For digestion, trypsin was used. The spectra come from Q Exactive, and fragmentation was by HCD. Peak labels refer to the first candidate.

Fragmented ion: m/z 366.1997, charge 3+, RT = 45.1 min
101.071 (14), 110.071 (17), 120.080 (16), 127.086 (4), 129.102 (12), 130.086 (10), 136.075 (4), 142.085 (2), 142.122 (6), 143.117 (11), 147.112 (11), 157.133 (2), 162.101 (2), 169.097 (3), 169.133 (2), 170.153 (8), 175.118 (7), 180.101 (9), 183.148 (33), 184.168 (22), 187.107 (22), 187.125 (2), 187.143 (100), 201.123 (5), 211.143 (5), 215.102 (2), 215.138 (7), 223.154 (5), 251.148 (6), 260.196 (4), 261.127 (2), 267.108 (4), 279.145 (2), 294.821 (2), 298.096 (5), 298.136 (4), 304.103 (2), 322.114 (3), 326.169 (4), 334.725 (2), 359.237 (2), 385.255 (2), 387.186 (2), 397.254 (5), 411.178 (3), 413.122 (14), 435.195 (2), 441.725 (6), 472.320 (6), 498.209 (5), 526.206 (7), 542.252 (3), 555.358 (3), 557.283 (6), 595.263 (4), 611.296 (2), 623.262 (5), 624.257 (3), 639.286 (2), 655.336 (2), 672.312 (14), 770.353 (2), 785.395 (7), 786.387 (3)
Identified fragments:
y1 +K: 147.11
y2 +I: 260.20
y3 +H: 397.25
y4 +C[+57.0215]: 557.28
y4²⁺: 279.15
y5 +D: 672.31
y6 +I: 785.40
y7²⁺ +P: 441.73
y7³⁺: 294.82
b2 +TL: 215.14
y1-H2O: 129.10
y1-NH3: 130.09
a2: 187.14
int(PID): 326.17
int(C[+57.0215]HI): 411.18
int(DC[+57.0215]H): 413.12
int(IDC[+57.0215]H): 526.21
int(PIDC[+57.0215]H): 623.26
H immonium: 110.07
Best candidate: TLPIDC[+57.0215]HIK
How sure: firm
Also possible: n/a
PTMs: carbamidomethylation on C6 | Chemical formula: C48H81N13O14S | Theoretical neutral mass: 1095.5747 Da | Error: +2.4 ppm | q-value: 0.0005 | Measured neutral mass: 1095.577 Da | Order not fixed by the main ion series: T1-L2